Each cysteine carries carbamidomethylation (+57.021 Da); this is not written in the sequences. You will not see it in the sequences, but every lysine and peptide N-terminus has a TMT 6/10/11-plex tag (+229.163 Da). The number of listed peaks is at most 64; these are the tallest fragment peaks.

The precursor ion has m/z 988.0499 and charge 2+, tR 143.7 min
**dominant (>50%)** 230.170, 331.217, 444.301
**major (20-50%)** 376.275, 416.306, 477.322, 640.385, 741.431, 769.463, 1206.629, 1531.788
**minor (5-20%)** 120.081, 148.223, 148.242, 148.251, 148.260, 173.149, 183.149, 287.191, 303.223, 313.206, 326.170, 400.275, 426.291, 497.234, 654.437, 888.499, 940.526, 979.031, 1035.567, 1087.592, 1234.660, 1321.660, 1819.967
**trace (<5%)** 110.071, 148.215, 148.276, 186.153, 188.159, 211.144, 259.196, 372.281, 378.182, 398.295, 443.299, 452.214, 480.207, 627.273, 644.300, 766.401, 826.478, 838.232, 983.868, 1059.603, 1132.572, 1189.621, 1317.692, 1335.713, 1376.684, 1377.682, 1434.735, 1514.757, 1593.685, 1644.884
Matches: {"TIPIDGNFFTYTK": "99%"}
Chemical formula: C88[13C]8H145N17[15N]2O25; Precursor error: -0.8 ppm; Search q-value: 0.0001; Protein: Aldehyde dehydrogenase domain-containing protein (ALDH1A1, A0ABI7Y9T4); Location: 144-156; Taxon: Felis catus; Stretches of unproven order: none
Ions assigned: F immonium (120.081), internal IP-28 (183.149), internal IP (211.144), whole tag (230.170), a1 (303.223), internal PID (326.170), b1 (331.217), y1 (376.275), a2 (416.306), b2-18 (426.291), b2 (444.301), y2 (477.322), internal PIDGN (497.234), y3 (640.385), internal PIDGNF (644.300), b4 (654.437), y4 (741.431), y11^2 (766.401), b5 (769.463), b6 (826.478), y5 (888.499), b7 (940.526), y6 (1035.567), a8 (1059.603), b8 (1087.592), y8 (1206.629), b9 (1234.660), b10-18 (1317.692), y9 (1321.660), b10 (1335.713), y10 (1434.735), y11-17 (1514.757), y11 (1531.788), y12 (1644.884)

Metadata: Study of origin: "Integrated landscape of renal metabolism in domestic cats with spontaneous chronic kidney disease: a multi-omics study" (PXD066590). Material from Felis catus was analysed. Tissue bead-beaten in RIPA, spiked with beta-lactoglobulin, reduced, alkylated, acetone precipitated, trypsin/Lys-C digested, TMT 6-plex labelled, pooled, RP and SCX cleaned; nanoLC-MS/MS on Orbitrap Fusion Lumos, three injections per TMT set. Experimental condition: material: kidney medulla. Digestion of the proteins employed trypsin. Spectra were acquired on Orbitrap Fusion Lumos.